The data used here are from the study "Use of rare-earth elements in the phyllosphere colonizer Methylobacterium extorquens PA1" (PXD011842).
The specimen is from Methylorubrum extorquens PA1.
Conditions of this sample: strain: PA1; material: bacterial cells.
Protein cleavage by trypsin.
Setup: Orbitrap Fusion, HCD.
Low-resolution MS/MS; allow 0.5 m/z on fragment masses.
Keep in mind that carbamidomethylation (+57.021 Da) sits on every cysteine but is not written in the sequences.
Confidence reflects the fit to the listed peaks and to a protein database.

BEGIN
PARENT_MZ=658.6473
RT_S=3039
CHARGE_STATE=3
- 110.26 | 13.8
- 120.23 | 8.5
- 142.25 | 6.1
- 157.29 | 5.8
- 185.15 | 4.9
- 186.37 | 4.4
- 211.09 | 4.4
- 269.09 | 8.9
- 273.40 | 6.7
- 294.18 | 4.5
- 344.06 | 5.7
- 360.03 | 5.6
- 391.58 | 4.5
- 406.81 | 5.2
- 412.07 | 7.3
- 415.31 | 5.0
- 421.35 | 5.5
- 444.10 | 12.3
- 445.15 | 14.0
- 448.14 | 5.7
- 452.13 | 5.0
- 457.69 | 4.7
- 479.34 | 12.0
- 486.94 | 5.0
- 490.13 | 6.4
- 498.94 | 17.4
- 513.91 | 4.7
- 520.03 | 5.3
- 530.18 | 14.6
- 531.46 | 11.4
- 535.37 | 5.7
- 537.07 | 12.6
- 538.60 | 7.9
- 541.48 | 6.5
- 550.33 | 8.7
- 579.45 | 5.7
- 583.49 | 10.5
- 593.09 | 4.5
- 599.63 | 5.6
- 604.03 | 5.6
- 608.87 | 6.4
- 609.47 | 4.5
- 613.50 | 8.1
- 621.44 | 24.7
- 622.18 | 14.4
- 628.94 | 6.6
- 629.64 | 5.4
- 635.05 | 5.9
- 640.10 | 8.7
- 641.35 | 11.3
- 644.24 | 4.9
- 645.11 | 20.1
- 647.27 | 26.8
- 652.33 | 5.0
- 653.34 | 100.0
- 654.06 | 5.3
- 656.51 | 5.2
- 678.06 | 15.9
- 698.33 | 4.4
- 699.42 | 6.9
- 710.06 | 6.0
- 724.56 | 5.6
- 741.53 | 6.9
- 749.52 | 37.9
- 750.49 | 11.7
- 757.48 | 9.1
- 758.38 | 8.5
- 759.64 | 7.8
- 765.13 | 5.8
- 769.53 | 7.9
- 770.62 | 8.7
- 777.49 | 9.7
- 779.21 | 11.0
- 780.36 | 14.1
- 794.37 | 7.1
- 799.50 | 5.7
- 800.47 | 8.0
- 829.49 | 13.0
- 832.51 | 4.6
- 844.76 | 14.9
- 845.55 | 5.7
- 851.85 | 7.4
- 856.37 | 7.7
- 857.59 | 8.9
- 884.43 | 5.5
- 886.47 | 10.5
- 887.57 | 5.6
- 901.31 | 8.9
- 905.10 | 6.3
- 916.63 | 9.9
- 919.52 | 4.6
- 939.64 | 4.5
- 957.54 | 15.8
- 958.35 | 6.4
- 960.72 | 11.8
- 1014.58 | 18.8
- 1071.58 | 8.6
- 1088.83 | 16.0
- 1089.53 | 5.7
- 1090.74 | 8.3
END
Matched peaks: 421.35 [y(3) +FVR], 550.33 [y(4) +E], 621.44 [y(5) +A], 749.52 [y(6) +Q], 886.47 [y(7) +H], 1014.58 [y(8) +Q], 608.87 [y(10)^2 +AM], 844.76 [y(14)^2], 829.49 [b(7)], 415.31 [b(7)^2], 613.50 [b(10)^2 +MQH], 777.49 [b(13)^2 +QAE], 498.94 [y(8)-18^2], 1071.58 [b(9)-17], 110.26 [Imm-H], 120.23 [Imm-F], 750.49 [y(6)+i], 887.57 [y(7)+i]
Ranking:
1. (carb)-SRDVQEAMQHQAEFVR, possible